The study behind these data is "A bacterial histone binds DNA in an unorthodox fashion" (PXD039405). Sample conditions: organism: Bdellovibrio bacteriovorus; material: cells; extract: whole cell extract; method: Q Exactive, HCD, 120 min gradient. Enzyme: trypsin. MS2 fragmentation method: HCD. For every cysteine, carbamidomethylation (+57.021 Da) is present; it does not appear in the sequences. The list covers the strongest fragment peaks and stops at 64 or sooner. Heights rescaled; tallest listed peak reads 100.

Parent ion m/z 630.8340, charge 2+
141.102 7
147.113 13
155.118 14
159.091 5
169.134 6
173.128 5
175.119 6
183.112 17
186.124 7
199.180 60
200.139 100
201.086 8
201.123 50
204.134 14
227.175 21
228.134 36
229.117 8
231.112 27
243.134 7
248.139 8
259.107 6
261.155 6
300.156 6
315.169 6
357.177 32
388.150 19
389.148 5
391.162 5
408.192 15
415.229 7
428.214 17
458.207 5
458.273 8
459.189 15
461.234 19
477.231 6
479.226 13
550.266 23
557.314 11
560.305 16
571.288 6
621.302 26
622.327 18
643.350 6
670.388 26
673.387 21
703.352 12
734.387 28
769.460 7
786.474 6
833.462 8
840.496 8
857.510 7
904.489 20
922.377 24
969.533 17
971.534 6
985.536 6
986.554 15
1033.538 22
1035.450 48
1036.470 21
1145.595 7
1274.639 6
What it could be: {"NIEAVLAAANM[+15.9949]K": "95%"}
Matched intensity: 43%
Bonds covered: 9 of 11
Interpreted peaks: {"147.113": "y1", "408.192": "y3", "479.226": "y4", "550.266": "y5", "621.302": "y6", "734.387": "y7", "833.462": "y8", "904.489": "y9", "1033.538": "y10", "228.134": "b2", "357.177": "b3", "428.214": "b4", "391.162": "y3-NH3", "415.229": "y4-CH4SO", "670.388": "y7-CH4SO", "769.460": "y8-CH4SO", "840.496": "y9-CH4SO", "969.533": "y10-CH4SO", "200.139": "a2", "622.327": "precursor-NH3++", "300.156": "EAV internal"}